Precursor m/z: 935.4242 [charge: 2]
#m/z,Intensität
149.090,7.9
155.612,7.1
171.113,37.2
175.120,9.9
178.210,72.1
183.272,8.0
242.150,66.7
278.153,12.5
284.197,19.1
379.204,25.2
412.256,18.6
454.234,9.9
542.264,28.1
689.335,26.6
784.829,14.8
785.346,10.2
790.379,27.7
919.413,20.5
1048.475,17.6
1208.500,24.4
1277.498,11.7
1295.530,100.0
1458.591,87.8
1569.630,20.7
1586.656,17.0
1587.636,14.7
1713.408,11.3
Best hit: AVIQYSC(+57.02)EETFYTMK
Posterior probability: 99%
Modifications: carbamidomethylation on C7
Chemical formula: C83H124N18O27S2
Theoretical neutral mass: 1868.8325 Da
Precursor error: +0.7 ppm
Explained intensity: 78%
Backbone bonds with an ion: 12 of 14
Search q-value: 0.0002
Residues the ladder does not order: A1-V2, M14-K15
Fragment matches: 171.113 = b(2), 242.150 = internal IQ, 278.153 = y(2), 284.197 = b(3), 379.204 = y(3), 412.256 = b(4), 542.264 = y(4), 689.335 = y(5), 784.829 = y(12)-18^2+, 790.379 = y(6), 919.413 = y(7), 1048.475 = y(8), 1208.500 = y(9), 1295.530 = y(10), 1458.591 = y(11), 1569.630 = y(12)-17, 1586.656 = y(12)

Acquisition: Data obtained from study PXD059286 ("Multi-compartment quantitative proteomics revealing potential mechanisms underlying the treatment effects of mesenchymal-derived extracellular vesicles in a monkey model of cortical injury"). In terms of species, the sample is from Macaca mulatta. Aged female rhesus monkeys received a cortical injury to the hand area of primary motor cortex and were given intravenous vehicle (PBS) or mesenchymal stromal cell-derived extracellular vesicles; brain tissue, CSF and plasma proteomes were profiled over time. These runs are depleted plasma collected 14 days after injury, before the second infusion, from six monkeys. Recorded for this sample: material: depleted plasma; health: cortical injury of primary motor cortex; time: 14 days after injury (before second infusion). Enzyme: trypsin. How were the spectra acquired? On Orbitrap Fusion Lumos, using HCD.